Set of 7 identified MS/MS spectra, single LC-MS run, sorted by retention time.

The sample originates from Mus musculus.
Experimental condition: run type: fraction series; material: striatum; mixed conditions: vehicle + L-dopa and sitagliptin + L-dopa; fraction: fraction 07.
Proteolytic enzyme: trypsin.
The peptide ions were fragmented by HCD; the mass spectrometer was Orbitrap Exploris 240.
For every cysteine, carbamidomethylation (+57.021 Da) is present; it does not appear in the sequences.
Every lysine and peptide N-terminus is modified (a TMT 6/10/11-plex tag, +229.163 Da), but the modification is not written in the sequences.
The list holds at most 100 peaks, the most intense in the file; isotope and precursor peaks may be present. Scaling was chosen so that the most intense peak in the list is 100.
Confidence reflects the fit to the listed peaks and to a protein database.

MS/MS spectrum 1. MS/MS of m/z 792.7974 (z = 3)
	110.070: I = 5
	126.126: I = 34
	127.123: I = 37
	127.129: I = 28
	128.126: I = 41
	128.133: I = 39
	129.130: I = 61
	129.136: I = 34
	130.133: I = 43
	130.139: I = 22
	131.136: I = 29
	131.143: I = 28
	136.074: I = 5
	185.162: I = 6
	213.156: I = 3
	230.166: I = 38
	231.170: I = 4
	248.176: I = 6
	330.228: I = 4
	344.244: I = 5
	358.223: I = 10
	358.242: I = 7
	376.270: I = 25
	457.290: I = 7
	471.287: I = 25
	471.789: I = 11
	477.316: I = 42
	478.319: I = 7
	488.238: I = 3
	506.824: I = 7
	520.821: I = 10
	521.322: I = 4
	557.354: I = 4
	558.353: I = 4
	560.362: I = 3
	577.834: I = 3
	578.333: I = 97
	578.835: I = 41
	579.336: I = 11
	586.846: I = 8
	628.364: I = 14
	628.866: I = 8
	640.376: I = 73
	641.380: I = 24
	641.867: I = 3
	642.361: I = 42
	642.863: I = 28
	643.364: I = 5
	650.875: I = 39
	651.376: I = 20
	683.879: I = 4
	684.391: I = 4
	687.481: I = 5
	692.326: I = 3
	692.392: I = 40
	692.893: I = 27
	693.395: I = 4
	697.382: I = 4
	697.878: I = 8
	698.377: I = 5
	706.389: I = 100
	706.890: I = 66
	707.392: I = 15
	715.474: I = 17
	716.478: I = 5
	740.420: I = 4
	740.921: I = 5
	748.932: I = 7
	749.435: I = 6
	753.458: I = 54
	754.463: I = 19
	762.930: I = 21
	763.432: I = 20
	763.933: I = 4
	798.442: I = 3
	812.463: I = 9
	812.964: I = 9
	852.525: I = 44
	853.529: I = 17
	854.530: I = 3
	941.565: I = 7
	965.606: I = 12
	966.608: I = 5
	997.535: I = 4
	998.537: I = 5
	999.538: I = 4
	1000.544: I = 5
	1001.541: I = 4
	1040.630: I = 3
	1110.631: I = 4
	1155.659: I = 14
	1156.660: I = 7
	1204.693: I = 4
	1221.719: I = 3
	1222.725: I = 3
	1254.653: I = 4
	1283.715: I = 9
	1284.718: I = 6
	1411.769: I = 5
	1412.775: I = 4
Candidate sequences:
#1 QKPEVDQQIVIYTK, probability 99%
What each peak is: 376.270 y1, 477.316 y2, 640.376 y3, 753.458 y4, 852.525 y5, 965.606 y6, 1221.719 y8, 358.223 b1, 715.474 b2, 358.242 b2++, 941.565 b4, 471.287 b4++, 1040.630 b5, 520.821 b5++, 1155.659 b6, 578.333 b6++, 1283.715 b7, 642.361 b7++, 1411.769 b8, 706.389 b8++, 762.930 b9++, 812.463 b10++, 1204.693 y8-NH3, 697.382 b8-H2O++, 697.878 b8-NH3++, 330.228 a1, 687.481 a2, 185.162 int IV-CO, 213.156 int IV, 136.074 imm. Y, 230.166 intact tag, 126.126 reporter ion, 127.123 reporter ion, 127.129 reporter ion, 128.126 reporter ion, 128.133 reporter ion, 129.130 reporter ion, 129.136 reporter ion, 130.133 reporter ion, 130.139 reporter ion, 131.136 reporter ion, 131.143 reporter ion, 231.170 intact tag 13C, 471.789 b4++ 13C, 478.319 y2 13C, 521.322 b5++ 13C, 578.835 b6++ 13C, 579.336 b6++ 13C2, 641.380 y3 13C, 642.863 b7++ 13C, 643.364 b7++ 13C2, 698.377 b8-NH3++ 13C, 706.890 b8++ 13C, 707.392 b8++ 13C2, 716.478 b2 13C, 754.463 y4 13C, 763.432 b9++ 13C, 763.933 b9++ 13C2, 812.964 b10++ 13C, 853.529 y5 13C, 854.530 y5 13C2, 966.608 y6 13C, 1156.660 b6 13C, 1222.725 y8 13C, 1284.718 b7 13C, 1412.775 b8 13C

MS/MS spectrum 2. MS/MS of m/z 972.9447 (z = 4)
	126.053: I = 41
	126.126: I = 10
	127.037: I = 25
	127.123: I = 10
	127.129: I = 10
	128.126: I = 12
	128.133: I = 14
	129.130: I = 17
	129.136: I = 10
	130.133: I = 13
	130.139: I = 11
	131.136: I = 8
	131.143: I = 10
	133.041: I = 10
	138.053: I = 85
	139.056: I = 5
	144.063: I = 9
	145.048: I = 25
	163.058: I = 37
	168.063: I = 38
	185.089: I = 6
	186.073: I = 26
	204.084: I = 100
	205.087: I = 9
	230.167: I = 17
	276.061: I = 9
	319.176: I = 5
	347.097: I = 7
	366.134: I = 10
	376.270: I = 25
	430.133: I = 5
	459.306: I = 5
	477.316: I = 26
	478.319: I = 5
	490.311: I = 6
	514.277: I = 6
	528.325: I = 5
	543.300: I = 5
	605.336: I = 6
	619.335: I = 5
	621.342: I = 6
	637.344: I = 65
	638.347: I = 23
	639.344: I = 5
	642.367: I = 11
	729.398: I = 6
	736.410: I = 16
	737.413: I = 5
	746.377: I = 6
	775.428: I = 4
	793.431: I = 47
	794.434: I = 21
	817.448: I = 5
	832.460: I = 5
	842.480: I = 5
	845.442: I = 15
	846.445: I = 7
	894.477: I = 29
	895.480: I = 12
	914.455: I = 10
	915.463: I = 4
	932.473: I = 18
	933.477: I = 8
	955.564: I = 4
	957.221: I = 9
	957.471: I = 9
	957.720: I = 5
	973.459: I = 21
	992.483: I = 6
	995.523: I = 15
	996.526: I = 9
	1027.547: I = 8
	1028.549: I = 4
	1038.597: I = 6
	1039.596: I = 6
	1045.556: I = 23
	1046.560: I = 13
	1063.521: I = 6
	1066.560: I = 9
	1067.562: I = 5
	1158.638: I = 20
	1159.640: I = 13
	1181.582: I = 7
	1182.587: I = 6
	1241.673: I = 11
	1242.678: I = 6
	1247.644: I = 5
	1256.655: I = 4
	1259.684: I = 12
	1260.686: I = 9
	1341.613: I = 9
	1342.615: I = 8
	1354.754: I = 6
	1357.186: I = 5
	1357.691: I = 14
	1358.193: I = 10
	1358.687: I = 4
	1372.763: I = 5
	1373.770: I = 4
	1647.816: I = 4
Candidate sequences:
#1 EHAVTM(+15.99)PCTWVM(+15.99)ACAYAPSGCAIACGGLDNK, probability 90%
What each peak is: 376.270 y1, 490.311 y2, 605.336 y3, 832.460 y6, 992.483 y7, 1063.521 y8, 1247.644 y10, 914.455 b6, 133.041 imm. C(cam), 230.167 intact tag, 126.126 reporter ion, 127.123 reporter ion, 127.129 reporter ion, 128.126 reporter ion, 128.133 reporter ion, 129.130 reporter ion, 129.136 reporter ion, 130.133 reporter ion, 130.139 reporter ion, 131.136 reporter ion, 131.143 reporter ion, 915.463 b6 13C

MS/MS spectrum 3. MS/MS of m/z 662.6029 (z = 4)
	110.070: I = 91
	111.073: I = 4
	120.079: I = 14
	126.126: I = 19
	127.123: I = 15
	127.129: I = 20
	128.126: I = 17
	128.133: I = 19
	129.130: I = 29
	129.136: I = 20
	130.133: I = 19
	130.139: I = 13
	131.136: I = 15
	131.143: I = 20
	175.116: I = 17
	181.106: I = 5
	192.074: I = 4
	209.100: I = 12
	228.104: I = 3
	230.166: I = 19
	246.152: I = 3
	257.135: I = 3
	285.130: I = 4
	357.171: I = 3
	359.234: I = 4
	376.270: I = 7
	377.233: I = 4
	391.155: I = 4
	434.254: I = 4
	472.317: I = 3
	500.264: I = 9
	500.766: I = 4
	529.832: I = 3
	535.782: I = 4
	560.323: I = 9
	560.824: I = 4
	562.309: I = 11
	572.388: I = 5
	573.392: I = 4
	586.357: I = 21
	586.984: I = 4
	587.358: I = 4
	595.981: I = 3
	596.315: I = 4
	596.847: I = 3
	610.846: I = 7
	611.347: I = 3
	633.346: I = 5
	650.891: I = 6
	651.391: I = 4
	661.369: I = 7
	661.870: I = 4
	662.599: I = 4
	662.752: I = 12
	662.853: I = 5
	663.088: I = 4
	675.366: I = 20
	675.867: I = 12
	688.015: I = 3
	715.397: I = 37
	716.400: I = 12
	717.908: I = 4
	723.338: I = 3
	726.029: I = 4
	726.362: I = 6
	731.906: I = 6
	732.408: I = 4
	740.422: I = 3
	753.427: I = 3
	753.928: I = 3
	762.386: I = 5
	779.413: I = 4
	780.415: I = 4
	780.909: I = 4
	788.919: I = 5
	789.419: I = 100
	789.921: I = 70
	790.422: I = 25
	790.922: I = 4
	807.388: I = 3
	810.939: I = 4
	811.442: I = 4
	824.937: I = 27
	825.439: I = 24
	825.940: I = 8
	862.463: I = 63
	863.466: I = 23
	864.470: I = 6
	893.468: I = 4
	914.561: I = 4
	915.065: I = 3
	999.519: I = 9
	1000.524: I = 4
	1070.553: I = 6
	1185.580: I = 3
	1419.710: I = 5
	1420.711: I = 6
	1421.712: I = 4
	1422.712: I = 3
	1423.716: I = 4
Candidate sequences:
#1 FGQAEKTELDAHFENLLAR, probability 99%
What each peak is: 175.116 y1, 246.152 y2, 359.234 y3, 472.317 y4, 586.357 y5, 715.397 y6, 862.463 y7, 999.519 y8, 500.264 y8++, 1070.553 y9, 535.782 y9++, 1185.580 y10, 377.233 b1, 434.254 b2, 562.309 b3, 633.346 b4, 762.386 b5, 560.323 b6++, 610.846 b7++, 675.366 b8++, 731.906 b9++, 789.419 b10++, 824.937 b11++, 893.468 b12++, 595.981 b12+++, 688.015 b14+++, 726.029 b15+++, 662.599 prec++++, 181.106 int AH-CO, 209.100 int AH, 257.135 int HF-CO, 285.130 int HF, 357.171 int ENL, 391.155 int FEN, 110.070 imm. H, 120.079 imm. F, 230.166 intact tag, 126.126 reporter ion, 127.123 reporter ion, 127.129 reporter ion, 128.126 reporter ion, 128.133 reporter ion, 129.130 reporter ion, 129.136 reporter ion, 130.133 reporter ion, 130.139 reporter ion, 131.136 reporter ion, 131.143 reporter ion, 111.073 imm. H 13C, 500.766 y8++ 13C, 560.824 b6++ 13C, 587.358 y5 13C, 596.315 b12+++ 13C, 611.347 b7++ 13C, 662.853 prec++++ 13C, 675.867 b8++ 13C, 716.400 y6 13C, 726.362 b15+++ 13C, 732.408 b9++ 13C, 789.921 b10++ 13C, 790.422 b10++ 13C2, 790.922 b10++ 13C3, 825.439 b11++ 13C, 825.940 b11++ 13C2, 863.466 y7 13C, 864.470 y7 13C2, 1000.524 y8 13C

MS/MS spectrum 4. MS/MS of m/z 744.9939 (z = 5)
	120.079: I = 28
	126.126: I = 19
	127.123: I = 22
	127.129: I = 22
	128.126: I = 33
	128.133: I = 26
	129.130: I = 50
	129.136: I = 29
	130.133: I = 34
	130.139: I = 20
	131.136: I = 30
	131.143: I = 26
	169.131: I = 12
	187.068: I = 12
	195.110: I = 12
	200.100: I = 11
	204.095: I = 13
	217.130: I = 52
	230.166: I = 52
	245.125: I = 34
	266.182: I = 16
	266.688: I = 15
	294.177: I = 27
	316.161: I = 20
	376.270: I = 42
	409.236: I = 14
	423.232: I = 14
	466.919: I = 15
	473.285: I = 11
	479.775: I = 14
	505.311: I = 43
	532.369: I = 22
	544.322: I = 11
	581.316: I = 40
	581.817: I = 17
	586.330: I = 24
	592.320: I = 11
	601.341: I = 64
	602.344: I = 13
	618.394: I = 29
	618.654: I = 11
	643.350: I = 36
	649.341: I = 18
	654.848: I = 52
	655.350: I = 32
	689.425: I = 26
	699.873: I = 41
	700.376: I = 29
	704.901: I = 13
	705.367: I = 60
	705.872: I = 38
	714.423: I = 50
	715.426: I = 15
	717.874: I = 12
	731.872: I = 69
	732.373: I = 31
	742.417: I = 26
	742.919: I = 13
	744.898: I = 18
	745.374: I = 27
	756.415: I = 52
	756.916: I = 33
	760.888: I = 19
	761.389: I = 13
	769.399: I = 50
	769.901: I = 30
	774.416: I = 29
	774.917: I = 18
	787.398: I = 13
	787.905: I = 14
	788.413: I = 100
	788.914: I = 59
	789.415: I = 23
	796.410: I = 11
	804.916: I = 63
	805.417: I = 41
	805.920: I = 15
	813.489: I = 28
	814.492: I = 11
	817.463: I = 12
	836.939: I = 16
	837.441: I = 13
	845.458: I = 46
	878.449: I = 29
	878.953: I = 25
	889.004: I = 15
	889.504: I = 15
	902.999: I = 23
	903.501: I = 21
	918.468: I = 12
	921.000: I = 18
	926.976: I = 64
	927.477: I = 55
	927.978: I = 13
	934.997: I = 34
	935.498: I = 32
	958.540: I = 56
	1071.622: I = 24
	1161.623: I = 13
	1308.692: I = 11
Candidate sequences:
#1 DLQGM(+15.99)EGEKLPPVPFAQTFGTNLEDRK, probability 99%
What each peak is: 376.270 y1, 532.369 y2, 266.688 y2++, 1161.623 y8, 581.316 y8++, 1308.692 y9, 654.848 y9++, 705.367 y10++, 769.399 y11++, 804.916 y12++, 878.449 y13++, 926.976 y14++, 586.330 b3, 643.350 b4, 731.872 b9++, 788.413 b10++, 836.939 b11++, 934.997 b13++, 760.888 y11-NH3++, 918.468 y14-NH3++, 294.177 int PPV, 316.161 int PFA, 544.322 int GEK, 120.079 imm. F, 230.166 intact tag, 126.126 reporter ion, 127.123 reporter ion, 127.129 reporter ion, 128.126 reporter ion, 128.133 reporter ion, 129.130 reporter ion, 129.136 reporter ion, 130.133 reporter ion, 130.139 reporter ion, 131.136 reporter ion, 131.143 reporter ion, 581.817 y8++ 13C, 655.350 y9++ 13C, 705.872 y10++ 13C, 732.373 b9++ 13C, 761.389 y11-NH3++ 13C, 769.901 y11++ 13C, 788.914 b10++ 13C, 789.415 b10++ 13C2, 805.417 y12++ 13C, 805.920 y12++ 13C2, 837.441 b11++ 13C, 878.953 y13++ 13C, 927.477 y14++ 13C, 927.978 y14++ 13C2, 935.498 b13++ 13C

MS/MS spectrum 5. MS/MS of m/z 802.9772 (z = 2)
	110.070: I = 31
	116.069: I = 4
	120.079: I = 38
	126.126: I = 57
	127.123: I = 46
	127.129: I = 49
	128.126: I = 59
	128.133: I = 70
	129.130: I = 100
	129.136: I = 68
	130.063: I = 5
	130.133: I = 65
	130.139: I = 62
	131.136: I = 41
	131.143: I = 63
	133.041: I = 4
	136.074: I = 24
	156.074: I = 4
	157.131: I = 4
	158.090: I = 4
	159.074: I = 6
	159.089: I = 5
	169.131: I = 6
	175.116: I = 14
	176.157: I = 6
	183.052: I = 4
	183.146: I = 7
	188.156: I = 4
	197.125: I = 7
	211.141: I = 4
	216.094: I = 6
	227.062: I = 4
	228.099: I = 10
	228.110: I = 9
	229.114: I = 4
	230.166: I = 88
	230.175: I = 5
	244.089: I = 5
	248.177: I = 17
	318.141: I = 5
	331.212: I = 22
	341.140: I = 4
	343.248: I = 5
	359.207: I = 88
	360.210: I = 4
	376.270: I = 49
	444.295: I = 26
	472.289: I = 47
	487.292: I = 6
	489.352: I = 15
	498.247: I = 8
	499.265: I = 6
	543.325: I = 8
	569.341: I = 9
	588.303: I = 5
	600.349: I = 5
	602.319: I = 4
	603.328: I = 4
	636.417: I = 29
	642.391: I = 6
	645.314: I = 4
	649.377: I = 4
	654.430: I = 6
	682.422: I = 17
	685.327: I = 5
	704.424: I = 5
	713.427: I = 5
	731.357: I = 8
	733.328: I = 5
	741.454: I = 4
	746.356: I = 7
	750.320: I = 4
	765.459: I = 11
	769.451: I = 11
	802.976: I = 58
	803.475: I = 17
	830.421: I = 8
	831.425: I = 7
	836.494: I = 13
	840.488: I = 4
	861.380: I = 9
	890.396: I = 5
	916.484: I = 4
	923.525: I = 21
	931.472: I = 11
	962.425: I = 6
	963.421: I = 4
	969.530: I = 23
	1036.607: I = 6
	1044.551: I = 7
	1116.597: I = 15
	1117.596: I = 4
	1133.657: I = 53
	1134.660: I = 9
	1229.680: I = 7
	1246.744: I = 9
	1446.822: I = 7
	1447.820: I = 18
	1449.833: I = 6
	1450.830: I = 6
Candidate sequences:
#1 ELPLSAEFLK, probability 99%
What each peak is: 376.270 y1, 489.352 y2, 636.417 y3, 765.459 y4, 836.494 y5, 923.525 y6, 1036.607 y7, 1133.657 y8, 1246.744 y9, 359.207 b1, 472.289 b2, 569.341 b3, 682.422 b4, 769.451 b5, 840.488 b6, 969.530 b7, 1116.597 b8, 1229.680 b9, 331.212 a1, 444.295 a2, 654.430 a4, 741.454 a5, 802.976 prec++, 159.074 int SA, 183.146 int LP-CO, 211.141 int LP, 498.247 int PLSAE, 645.314 int PLSAEF, 120.079 imm. F, 230.166 intact tag, 126.126 reporter ion, 127.123 reporter ion, 127.129 reporter ion, 128.126 reporter ion, 128.133 reporter ion, 129.130 reporter ion, 129.136 reporter ion, 130.133 reporter ion, 130.139 reporter ion, 131.136 reporter ion, 131.143 reporter ion, 360.210 b1 13C, 803.475 prec++ 13C, 1117.596 b8 13C, 1134.660 y8 13C

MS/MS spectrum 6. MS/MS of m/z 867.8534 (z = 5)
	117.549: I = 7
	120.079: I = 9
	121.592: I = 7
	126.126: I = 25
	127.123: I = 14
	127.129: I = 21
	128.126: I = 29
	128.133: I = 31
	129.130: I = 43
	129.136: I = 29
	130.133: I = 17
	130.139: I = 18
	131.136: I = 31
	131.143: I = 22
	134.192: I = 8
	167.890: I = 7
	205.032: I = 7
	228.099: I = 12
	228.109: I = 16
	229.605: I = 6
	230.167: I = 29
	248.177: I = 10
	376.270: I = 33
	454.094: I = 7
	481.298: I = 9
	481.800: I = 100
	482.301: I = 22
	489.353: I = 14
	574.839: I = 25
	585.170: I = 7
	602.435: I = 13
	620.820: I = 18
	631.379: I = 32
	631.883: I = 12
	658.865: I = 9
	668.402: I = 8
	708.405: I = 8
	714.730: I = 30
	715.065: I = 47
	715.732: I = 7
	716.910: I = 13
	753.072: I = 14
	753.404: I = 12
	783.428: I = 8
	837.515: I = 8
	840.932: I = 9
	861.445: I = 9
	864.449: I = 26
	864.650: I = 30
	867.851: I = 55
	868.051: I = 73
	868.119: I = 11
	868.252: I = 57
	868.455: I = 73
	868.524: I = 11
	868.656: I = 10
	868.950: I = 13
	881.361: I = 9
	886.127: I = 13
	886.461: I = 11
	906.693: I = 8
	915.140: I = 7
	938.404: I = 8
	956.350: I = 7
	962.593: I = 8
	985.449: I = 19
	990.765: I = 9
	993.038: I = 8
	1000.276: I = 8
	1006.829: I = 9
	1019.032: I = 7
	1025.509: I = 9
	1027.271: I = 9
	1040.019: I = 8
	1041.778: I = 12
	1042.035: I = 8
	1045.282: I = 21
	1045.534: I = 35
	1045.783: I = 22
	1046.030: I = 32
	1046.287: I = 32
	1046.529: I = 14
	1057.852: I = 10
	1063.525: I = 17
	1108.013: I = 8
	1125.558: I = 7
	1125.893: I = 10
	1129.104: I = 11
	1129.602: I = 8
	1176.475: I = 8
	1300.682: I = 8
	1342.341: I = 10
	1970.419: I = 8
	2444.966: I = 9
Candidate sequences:
#1 FKLDWLGNCSGLNDDSYGYREGKPCIIIK, probability 90%
What each peak is: 376.270 y1, 489.353 y2, 602.435 y3, 714.730 y14+++, 1129.104 y15++, 753.072 y15+++, 886.127 y19+++, 915.140 y20+++, 1025.509 y23+++, 962.593 b4, 481.800 b4++, 574.839 b5++, 631.379 b6++, 716.910 b8++, 1040.019 b14++, 864.449 prec-NH3^5, 867.851 prec^5, 120.079 imm. F, 230.167 intact tag, 126.126 reporter ion, 127.123 reporter ion, 127.129 reporter ion, 128.126 reporter ion, 128.133 reporter ion, 129.130 reporter ion, 129.136 reporter ion, 130.133 reporter ion, 130.139 reporter ion, 131.136 reporter ion, 131.143 reporter ion, 482.301 b4++ 13C, 631.883 b6++ 13C, 715.065 y14+++ 13C, 753.404 y15+++ 13C, 864.650 prec-NH3^5 13C, 868.051 prec^5 13C, 868.252 prec^5 13C2, 868.455 prec^5 13C3, 886.461 y19+++ 13C, 1129.602 y15++ 13C

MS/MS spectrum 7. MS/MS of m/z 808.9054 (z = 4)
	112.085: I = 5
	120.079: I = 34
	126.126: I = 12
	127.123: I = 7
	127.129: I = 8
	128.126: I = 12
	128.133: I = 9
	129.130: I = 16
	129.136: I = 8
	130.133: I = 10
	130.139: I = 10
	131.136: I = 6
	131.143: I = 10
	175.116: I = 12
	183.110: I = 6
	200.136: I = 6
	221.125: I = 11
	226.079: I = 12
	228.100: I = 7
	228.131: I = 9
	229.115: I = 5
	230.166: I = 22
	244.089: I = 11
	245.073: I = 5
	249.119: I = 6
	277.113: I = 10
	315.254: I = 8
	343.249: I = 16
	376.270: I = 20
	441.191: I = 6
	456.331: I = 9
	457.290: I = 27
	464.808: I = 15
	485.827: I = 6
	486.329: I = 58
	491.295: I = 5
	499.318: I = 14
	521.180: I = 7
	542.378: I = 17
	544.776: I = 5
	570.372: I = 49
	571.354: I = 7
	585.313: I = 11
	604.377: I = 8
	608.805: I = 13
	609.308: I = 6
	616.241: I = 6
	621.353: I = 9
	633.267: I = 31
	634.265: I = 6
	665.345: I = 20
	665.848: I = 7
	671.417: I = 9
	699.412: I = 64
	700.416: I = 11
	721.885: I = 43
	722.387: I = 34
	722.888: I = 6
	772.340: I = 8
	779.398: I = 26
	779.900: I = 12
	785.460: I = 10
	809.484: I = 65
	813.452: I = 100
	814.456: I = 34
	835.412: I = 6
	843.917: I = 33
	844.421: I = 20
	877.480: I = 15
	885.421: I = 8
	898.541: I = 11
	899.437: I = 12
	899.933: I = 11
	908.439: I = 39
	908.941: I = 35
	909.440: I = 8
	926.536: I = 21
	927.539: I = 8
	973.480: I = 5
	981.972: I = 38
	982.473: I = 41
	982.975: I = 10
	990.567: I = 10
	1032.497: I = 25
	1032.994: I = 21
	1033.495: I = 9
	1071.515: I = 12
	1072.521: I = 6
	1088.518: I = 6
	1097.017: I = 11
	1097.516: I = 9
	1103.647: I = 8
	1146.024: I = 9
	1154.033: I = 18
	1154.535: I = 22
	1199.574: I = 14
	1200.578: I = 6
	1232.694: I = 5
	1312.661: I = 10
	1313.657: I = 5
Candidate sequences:
#1 IGGLENLNETFEEDIIQSVLRPSNCR, probability 99%
What each peak is: 175.116 y1, 633.267 y5, 544.776 y9++, 608.805 y10++, 665.345 y11++, 721.885 y12++, 779.398 y13++, 843.917 y14++, 908.439 y15++, 981.972 y16++, 1032.497 y17++, 1097.017 y18++, 1154.033 y19++, 343.249 b1, 457.290 b3, 570.372 b4, 699.412 b5, 813.452 b6, 926.536 b7, 616.241 y5-NH3, 772.340 y6-NH3, 885.421 y7-NH3, 1071.515 y9-NH3, 1199.574 y10-NH3, 1312.661 y11-NH3, 835.412 y14-NH3++, 899.437 y15-H2O++, 315.254 a1, 542.378 a4, 671.417 a5, 785.460 a6, 898.541 a7, 200.136 int NL-CO, 221.125 int TF-CO, 226.079 int EN-H2O, 228.131 int NL, 229.115 int DI, 244.089 int EN, 245.073 int ED, 249.119 int TF, 277.113 int FE, 521.180 int FEED, 112.085 imm. R-NH3, 120.079 imm. F, 230.166 intact tag, 126.126 reporter ion, 127.123 reporter ion, 127.129 reporter ion, 128.126 reporter ion, 128.133 reporter ion, 129.130 reporter ion, 129.136 reporter ion, 130.133 reporter ion, 130.139 reporter ion, 131.136 reporter ion, 131.143 reporter ion, 609.308 y10++ 13C, 634.265 y5 13C, 665.848 y11++ 13C, 700.416 b5 13C, 722.387 y12++ 13C, 722.888 y12++ 13C2, 779.900 y13++ 13C, 814.456 b6 13C, 844.421 y14++ 13C, 899.933 y15-H2O++ 13C, 908.941 y15++ 13C, 909.440 y15++ 13C2, 927.539 b7 13C, 982.473 y16++ 13C, 982.975 y16++ 13C2, 1032.994 y17++ 13C, 1033.495 y17++ 13C2, 1072.521 y9-NH3 13C, 1097.516 y18++ 13C, 1154.535 y19++ 13C, 1200.578 y10-NH3 13C, 1313.657 y11-NH3 13C